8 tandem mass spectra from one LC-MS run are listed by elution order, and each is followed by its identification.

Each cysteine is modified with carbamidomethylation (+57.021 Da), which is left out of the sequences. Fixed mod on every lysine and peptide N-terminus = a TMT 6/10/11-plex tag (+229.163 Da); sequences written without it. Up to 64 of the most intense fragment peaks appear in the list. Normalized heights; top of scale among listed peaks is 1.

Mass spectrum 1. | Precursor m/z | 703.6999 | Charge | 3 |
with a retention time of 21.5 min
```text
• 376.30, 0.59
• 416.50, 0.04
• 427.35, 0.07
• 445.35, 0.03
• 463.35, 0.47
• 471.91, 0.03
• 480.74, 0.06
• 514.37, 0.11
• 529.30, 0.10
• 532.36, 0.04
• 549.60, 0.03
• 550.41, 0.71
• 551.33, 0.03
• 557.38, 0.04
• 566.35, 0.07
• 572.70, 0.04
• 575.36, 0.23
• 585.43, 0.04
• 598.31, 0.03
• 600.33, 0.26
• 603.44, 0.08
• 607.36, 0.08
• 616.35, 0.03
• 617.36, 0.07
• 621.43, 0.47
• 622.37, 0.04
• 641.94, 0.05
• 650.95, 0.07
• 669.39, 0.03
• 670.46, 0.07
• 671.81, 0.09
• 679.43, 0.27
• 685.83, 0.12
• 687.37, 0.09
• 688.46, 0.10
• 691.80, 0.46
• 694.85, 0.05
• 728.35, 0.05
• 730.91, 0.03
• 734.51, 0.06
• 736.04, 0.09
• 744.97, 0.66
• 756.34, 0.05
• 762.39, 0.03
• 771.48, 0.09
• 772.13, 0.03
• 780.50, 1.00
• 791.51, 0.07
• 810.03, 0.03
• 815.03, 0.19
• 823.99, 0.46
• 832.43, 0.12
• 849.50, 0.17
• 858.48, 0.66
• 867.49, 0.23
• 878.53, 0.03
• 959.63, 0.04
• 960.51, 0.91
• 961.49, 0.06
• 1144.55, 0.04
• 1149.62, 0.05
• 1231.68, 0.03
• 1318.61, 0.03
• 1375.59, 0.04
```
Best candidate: TNGDSQQPSSSGLASSK
Estimated probability: 99%
Elemental formula: C80[13C]8H147N23[15N]2O34
Mass error: +1.3 ppm
Ion assignments: 376.30: y1, 427.35: b2-18, 463.35: y2, 529.30: b8^2, 532.36: y3-18, 550.41: y3, 551.33: y3 iso1, 566.35: y10-18^2, 575.36: y10^2, 600.33: b4-17, 603.44: y4-18, 607.36: b10-18^2, 616.35: b10^2, 617.36: b4, 621.43: y4, 622.37: y4 iso1, 650.95: b11-18^2, 679.43: b12-18^2, 687.37: b5-17, 688.46: b12^2, 734.51: y5, 736.04: b13-18^2, 744.97: b13^2, 771.48: b14-18^2, 780.50: b14^2, 791.51: y6, 815.03: b15-18^2, 823.99: b15^2, 832.43: b6, 858.48: b16-18^2, 867.49: b16^2, 878.53: y7, 960.51: b7, 961.49: b7 iso1, 1144.55: b9, 1149.62: y10, 1231.68: b10, 1318.61: b11, 1375.59: b12

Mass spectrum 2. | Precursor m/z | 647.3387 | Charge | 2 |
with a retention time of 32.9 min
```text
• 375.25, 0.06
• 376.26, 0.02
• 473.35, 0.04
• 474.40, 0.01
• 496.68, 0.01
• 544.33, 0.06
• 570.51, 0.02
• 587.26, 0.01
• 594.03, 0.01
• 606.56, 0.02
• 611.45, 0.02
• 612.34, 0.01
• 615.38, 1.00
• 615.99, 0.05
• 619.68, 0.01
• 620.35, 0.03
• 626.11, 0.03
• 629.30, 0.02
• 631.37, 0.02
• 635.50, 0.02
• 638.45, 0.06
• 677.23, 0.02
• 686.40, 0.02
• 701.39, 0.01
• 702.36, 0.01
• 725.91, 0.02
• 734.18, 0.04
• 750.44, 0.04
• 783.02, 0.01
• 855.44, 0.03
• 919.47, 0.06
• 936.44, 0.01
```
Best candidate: QADM[Oxidation]LDSLR
Estimated probability: 90%
Elemental formula: C50[13C]4H93N14[15N]O19S
Mass error: +2.4 ppm
Ion assignments: 375.25: y3, 376.26: y3 iso1, 473.35: y4-17, 474.40: y4-17 iso1, 544.33: b3, 638.45: prec-18^2, 750.44: y6

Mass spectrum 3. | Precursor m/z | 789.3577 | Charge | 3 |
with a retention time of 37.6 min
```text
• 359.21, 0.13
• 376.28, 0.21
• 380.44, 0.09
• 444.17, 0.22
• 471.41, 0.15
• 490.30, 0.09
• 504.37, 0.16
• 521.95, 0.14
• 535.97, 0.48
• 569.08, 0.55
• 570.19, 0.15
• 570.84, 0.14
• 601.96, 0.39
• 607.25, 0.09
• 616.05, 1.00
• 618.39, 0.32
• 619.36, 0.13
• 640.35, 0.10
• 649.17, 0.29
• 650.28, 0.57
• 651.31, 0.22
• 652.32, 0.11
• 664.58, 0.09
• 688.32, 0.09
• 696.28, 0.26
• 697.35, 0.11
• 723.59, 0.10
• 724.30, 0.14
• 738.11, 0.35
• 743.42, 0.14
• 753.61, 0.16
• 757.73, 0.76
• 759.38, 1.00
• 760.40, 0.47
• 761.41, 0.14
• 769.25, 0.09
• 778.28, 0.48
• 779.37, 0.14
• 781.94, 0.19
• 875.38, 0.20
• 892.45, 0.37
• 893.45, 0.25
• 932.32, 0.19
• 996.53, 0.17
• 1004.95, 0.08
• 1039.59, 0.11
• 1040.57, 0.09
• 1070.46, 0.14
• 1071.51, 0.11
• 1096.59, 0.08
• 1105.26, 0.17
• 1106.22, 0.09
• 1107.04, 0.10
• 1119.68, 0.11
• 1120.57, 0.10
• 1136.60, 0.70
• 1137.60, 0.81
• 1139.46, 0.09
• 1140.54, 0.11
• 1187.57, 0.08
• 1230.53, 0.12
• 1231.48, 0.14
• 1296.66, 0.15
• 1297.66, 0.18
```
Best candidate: EMCHPGECPFNCNQK
Estimated probability: 99%
Elemental formula: C92[13C]8H154N26[15N]2O30S4
Mass error: +1.5 ppm
Ion assignments: 359.21: b1, 376.28: y1, 471.41: b6^2, 490.30: b2, 504.37: y2, 535.97: b7^2, 569.08: y7^2, 616.05: b8^2, 618.39: y3, 619.36: y3 iso1, 650.28: b3, 651.31: b3 iso1, 738.11: b10^2, 759.38: a4, 778.28: y4, 779.37: y4 iso1, 892.45: y5, 893.45: y5 iso1, 932.32: b13^2, 1039.59: y6, 1040.57: y6 iso1, 1070.46: b7, 1071.51: b7 iso1, 1136.60: y7, 1230.53: b8, 1296.66: y8

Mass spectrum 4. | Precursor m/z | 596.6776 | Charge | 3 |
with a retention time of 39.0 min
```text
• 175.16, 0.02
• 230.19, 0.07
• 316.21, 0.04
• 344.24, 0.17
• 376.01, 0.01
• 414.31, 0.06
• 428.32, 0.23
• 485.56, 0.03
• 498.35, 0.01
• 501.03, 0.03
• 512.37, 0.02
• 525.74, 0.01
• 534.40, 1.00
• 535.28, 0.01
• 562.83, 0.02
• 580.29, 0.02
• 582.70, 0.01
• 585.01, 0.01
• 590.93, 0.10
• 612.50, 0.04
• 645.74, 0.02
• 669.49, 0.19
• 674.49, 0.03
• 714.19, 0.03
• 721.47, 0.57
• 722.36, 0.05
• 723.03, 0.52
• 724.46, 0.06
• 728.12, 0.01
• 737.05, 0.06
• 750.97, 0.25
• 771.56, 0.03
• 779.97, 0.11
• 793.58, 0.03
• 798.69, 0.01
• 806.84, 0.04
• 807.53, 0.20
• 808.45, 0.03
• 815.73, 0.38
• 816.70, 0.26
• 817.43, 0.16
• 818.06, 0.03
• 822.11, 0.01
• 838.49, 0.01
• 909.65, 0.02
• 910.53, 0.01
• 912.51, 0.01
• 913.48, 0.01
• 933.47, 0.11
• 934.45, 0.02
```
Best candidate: NPGKPDGVNYIR
Estimated probability: 99%
Elemental formula: C74[13C]8H132N20[15N]2O22
Mass error: +0.8 ppm
Ion assignments: 175.16: y1, 316.21: a1, 344.24: b1, 428.32: b4^2, 534.40: b6^2, 562.83: b7^2, 590.93: prec-18^3, 612.50: b8^2, 669.49: b9^2, 674.49: y10^2, 721.47: y6, 722.36: y6 iso1, 723.03: y11^2, 750.97: b10^2, 807.53: b11^2, 933.47: y8, 934.45: y8 iso1

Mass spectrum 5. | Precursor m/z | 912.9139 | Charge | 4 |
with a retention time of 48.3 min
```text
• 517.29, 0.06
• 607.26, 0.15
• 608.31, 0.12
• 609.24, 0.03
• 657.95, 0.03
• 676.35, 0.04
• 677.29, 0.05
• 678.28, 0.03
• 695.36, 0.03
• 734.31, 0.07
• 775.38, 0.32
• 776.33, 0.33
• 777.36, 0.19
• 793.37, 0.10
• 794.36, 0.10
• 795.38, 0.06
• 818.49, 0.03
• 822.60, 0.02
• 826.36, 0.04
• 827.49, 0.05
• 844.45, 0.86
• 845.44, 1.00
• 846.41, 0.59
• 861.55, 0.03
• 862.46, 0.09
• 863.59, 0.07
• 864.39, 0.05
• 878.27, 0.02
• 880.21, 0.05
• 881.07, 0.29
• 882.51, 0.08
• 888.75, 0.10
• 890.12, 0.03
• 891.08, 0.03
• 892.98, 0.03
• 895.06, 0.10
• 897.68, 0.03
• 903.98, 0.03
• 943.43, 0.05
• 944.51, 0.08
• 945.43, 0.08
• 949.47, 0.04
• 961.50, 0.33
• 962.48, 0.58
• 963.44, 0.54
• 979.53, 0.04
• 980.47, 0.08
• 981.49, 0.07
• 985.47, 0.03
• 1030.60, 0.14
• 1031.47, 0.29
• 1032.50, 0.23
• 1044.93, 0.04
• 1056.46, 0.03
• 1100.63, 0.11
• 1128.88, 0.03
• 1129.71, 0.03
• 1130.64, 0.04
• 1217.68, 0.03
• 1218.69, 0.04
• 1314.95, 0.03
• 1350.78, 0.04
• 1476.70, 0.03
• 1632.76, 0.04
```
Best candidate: LQGTSSHSADTPEASLDSGEGPSGMASQGCPSASR
Estimated probability: 90%
Elemental formula: C142[13C]4H235N44[15N]O60S2
Mass error: -0.1 ppm
Ion assignments: 517.29: y5, 607.26: b10^2, 657.95: b11^2, 677.29: y6, 678.28: y6 iso1, 734.31: y7, 775.38: a6, 818.49: y17^2, 844.45: y8-18, 845.44: y8-17, 846.41: y8-17 iso1, 862.46: y8, 949.47: y9, 1100.63: b20^2, 1218.69: y25^2, 1350.78: b26^2

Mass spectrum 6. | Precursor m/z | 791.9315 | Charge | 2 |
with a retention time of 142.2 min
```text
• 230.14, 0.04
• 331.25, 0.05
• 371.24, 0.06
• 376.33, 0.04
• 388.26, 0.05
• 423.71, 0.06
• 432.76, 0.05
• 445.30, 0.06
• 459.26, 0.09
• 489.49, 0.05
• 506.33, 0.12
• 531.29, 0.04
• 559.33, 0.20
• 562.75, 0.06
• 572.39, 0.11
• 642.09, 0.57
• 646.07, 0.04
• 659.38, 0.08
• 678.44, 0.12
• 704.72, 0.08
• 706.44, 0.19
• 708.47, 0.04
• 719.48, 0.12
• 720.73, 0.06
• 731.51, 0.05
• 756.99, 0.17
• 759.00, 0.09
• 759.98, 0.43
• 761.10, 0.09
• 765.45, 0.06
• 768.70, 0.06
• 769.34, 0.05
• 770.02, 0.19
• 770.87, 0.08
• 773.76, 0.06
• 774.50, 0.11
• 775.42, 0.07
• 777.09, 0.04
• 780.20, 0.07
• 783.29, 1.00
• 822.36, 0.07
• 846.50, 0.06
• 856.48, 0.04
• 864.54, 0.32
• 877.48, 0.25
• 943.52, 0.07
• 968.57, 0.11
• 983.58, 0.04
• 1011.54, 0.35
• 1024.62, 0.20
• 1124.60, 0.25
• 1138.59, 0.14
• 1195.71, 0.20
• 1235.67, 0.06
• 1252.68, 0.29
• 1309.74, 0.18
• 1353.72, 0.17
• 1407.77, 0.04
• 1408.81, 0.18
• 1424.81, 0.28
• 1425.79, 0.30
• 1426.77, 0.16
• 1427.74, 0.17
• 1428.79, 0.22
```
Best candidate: TNNFSAFLANVR
Estimated probability: 99%
Elemental formula: C68[13C]4H112N19[15N]O20
Mass error: +1.1 ppm
Ion assignments: 331.25: b1, 371.24: y3-17, 388.26: y3, 445.30: b2, 459.26: y4, 531.29: a3, 559.33: b3, 572.39: y5, 678.44: a4, 706.44: b4, 719.48: y6, 765.45: a5, 783.29: prec-18^2, 846.50: b6-18, 864.54: b6, 877.48: y8, 983.58: a7, 1011.54: b7, 1024.62: y9, 1124.60: b8, 1138.59: y10, 1195.71: b9, 1235.67: y11-17, 1252.68: y11, 1309.74: b10, 1408.81: b11

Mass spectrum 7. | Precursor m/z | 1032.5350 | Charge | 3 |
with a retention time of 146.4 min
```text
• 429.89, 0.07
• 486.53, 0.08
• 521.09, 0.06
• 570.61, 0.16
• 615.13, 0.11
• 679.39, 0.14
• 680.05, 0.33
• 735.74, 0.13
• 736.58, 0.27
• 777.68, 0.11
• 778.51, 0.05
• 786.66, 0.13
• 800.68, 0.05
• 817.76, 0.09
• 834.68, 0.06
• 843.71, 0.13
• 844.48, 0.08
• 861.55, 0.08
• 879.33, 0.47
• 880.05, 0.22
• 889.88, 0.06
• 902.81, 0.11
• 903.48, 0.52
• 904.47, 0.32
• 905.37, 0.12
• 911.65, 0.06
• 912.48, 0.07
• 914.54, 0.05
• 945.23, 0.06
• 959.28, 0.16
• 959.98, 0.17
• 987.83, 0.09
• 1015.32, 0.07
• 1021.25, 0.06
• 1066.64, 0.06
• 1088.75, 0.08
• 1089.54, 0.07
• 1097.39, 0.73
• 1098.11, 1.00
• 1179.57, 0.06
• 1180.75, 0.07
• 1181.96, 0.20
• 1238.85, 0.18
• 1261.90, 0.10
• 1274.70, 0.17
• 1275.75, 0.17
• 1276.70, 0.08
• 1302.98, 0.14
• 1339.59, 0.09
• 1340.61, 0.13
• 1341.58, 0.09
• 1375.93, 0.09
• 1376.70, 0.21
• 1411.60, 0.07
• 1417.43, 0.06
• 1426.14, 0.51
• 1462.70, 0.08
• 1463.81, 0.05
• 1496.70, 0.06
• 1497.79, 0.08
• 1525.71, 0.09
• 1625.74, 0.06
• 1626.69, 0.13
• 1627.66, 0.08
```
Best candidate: SDFQCVVGFGGIHSTPSTVLSDQAK
Estimated probability: 90%
Elemental formula: C130[13C]8H217N33[15N]2O43S
Mass error: +1.0 ppm
Ion assignments: 777.68: y5, 778.51: y5 iso1, 800.68: y13^2, 817.76: b13^2, 911.65: b15^2, 959.98: b16^2, 987.83: y17^2, 1274.70: y10, 1275.75: y10 iso1, 1375.93: y11, 1462.70: y12, 1463.81: y12 iso1, 1496.70: b12

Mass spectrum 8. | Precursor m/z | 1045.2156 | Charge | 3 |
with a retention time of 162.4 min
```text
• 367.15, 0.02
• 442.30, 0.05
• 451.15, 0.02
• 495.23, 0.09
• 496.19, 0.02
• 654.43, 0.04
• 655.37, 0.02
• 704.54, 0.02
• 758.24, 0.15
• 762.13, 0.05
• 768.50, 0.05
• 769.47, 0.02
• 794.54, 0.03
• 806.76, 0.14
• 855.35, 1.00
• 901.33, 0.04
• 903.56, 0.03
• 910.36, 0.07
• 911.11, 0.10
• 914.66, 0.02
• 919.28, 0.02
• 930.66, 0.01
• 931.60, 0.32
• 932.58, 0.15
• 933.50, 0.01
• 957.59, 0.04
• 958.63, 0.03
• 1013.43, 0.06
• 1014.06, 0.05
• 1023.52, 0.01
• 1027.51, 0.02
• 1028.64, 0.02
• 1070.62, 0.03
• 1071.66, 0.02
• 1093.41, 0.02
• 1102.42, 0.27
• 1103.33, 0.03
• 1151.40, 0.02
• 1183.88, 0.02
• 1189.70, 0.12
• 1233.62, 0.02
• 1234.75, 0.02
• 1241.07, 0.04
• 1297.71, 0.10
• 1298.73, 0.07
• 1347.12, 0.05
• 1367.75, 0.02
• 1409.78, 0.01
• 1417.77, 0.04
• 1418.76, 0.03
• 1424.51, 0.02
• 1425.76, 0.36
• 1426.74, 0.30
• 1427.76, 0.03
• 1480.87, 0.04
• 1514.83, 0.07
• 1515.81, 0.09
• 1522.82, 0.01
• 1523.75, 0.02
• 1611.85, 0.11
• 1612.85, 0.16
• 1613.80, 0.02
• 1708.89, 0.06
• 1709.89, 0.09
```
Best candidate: LVPDNYPPGDQPPPPSYIYGAQHLLR
Estimated probability: 99%
Elemental formula: C143[13C]4H218N35[15N]O40
Mass error: +0.4 ppm
Ion assignments: 442.30: b2, 654.43: b4, 655.37: b4 iso1, 758.24: y13^2, 768.50: b5, 769.47: b5 iso1, 794.54: y7, 806.76: y14^2, 855.35: y15^2, 903.56: a6, 931.60: b6, 932.58: b6 iso1, 957.59: y8, 958.63: y8 iso1, 1028.64: b7, 1070.62: y9, 1071.66: y9 iso1, 1102.42: y20^2, 1183.88: y21^2, 1297.71: b10, 1417.77: y12, 1418.76: y12 iso1, 1425.76: b11, 1426.74: b11 iso1, 1514.83: y13, 1522.82: b12, 1523.75: b12 iso1, 1611.85: y14, 1708.89: y15

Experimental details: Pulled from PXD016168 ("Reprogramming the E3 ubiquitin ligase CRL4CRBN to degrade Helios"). The sample is from Homo sapiens. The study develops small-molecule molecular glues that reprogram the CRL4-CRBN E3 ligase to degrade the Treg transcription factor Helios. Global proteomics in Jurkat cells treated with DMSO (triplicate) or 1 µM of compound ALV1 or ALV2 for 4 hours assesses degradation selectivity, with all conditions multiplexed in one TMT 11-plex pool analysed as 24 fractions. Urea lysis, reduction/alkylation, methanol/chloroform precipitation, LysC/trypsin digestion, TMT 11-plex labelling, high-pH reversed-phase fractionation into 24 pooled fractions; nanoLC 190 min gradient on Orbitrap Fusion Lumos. Sample conditions: run type: fraction series; strain: Jurkat; material: cells; health: T-cell acute lymphoblastic leukemia cell line; time: 4 hours; tmt channels: vehicle (DMSO) x3, ALV1 1 µM, ALV2 1 µM; fraction: 9. Proteins were proteolysed with trypsin. Instrument used: Orbitrap Fusion Lumos. Fragmentation used: CID. Fragment m/z values are accurate only to about 0.5.